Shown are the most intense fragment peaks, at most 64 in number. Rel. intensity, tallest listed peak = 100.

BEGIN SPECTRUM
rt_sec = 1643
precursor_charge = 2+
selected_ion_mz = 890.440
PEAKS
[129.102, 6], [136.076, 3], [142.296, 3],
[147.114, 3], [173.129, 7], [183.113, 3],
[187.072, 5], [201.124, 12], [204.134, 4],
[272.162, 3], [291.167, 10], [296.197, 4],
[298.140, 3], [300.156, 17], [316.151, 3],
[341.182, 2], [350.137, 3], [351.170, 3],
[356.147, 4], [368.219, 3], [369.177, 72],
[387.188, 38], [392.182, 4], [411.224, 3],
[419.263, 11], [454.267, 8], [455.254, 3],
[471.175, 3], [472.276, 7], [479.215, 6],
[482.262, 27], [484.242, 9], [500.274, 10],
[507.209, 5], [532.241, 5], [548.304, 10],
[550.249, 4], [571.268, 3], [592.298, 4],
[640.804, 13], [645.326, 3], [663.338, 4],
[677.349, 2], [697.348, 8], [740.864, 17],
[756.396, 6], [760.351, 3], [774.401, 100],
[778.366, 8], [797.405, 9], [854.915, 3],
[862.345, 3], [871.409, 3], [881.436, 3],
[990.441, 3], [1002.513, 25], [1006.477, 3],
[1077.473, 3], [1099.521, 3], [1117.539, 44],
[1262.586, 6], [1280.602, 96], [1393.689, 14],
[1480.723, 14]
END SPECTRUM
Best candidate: ADISIYDIDPEEKSGK
Confidence in the match: 0.99
PTMs: none
Chemical formula: C77H122N18O30
Calculated monoisotopic mass: 1778.8574 Da
Residues the ladder does not order: I8-D9
Peak identities: 129.102 y1-H2O, 136.076 Y immonium, 147.114 y1, 173.129 internal-IS-CO, 183.113 internal-IS-H2O, 187.072 b2, 201.124 internal-IS, 204.134 y2, 272.162 a3, 291.167 y3, 298.140 internal-DIS-H2O, 300.156 b3, 316.151 internal-DIS, 356.147 internal-PEE, 369.177 b4-H2O, 387.188 b4, 392.182 internal-IYD, 419.263 y4, 471.175 internal-DPEE, 472.276 a5, 479.215 internal-SIYD, 482.262 b5-H2O, 484.242 internal-PEEK, 500.274 b5, 507.209 internal-YDID, 548.304 y5, 640.804 y11++, 645.326 b6-H2O, 663.338 b6, 677.349 y6, 697.348 y12++, 740.864 y13++, 756.396 y7-H2O, 760.351 b7-H2O, 774.401 y7, 778.366 b7, 797.405 y14++, 854.915 y15++, 881.436 parent-H2O++, 1002.513 y9, 1006.477 b9, 1099.521 y10-H2O, 1117.539 y10, 1262.586 y11-H2O, 1280.602 y11, 1393.689 y12, 1480.723 y13

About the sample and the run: The study's record names Nitratidesulfovibrio vulgaris str. Hildenborough and Methanococcus maripaludis S2. Recorded for this sample: treatment: monoculture; material: whole cells; medium: CCMA medium, anaerobic, 37 °C; time: stationary phase. Enzymatic digestion was performed using trypsin. Fragmentation was carried out by HCD, with Orbitrap Exploris 480 as the instrument.